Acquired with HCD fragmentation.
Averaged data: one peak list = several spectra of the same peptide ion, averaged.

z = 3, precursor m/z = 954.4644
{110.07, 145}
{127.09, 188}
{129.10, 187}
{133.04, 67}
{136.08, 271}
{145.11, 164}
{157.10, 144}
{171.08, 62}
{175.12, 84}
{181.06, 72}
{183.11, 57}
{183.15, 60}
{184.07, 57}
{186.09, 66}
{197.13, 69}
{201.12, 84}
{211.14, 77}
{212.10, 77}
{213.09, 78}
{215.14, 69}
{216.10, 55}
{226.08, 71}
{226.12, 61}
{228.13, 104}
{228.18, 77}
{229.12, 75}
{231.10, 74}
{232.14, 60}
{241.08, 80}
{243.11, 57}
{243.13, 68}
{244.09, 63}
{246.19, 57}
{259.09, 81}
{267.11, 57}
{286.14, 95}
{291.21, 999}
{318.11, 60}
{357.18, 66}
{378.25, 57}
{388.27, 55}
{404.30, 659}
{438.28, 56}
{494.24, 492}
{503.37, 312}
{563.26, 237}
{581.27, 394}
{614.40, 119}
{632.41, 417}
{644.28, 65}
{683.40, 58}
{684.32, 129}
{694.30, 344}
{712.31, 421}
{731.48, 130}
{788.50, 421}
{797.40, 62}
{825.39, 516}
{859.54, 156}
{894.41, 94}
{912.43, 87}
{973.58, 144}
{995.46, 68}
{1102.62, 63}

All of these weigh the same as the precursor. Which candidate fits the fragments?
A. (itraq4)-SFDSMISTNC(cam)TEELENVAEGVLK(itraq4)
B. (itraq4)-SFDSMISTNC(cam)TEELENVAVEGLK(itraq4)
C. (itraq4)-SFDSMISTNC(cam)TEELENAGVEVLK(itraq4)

(itraq4)-SFDSMISTNC(cam)TEELENAGVEVLK(itraq4), choice C.

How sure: 99%
Fragment annotation: 129.10 -> internal-GV-CO, 133.04 -> imm C(cam), 145.11 -> cleaved tag, 157.10 -> internal-GV, 183.11 -> internal-IS-H2O, 186.09 -> internal-NA, 201.12 -> internal-IS, 213.09 -> internal-TE-H2O, 215.14 -> internal-EL-CO, 216.10 -> internal-TN, 226.08 -> internal-EN-H2O, 228.13 -> internal-AGV, 229.12 -> internal-VE, 231.10 -> internal-TE, 232.14 -> b1, 241.08 -> internal-EE-H2O, 243.11 -> internal-NAG, 243.13 -> internal-EL, 244.09 -> internal-EN, 259.09 -> internal-EE, 286.14 -> internal-GVE, 291.21 -> y1, 357.18 -> internal-LEN, 404.30 -> y2, 494.24 -> b3, 503.37 -> y3, 563.26 -> b4-H2O, 581.27 -> b4, 614.40 -> y4-H2O, 632.41 -> y4, 684.32 -> a5, 694.30 -> b5-H2O, 712.31 -> b5, 731.48 -> y5, 788.50 -> y6, 797.40 -> a6, 825.39 -> b6, 859.54 -> y7, 894.41 -> b7-H2O, 912.43 -> b7, 973.58 -> y8, 995.46 -> b8-H2O, 1102.62 -> y9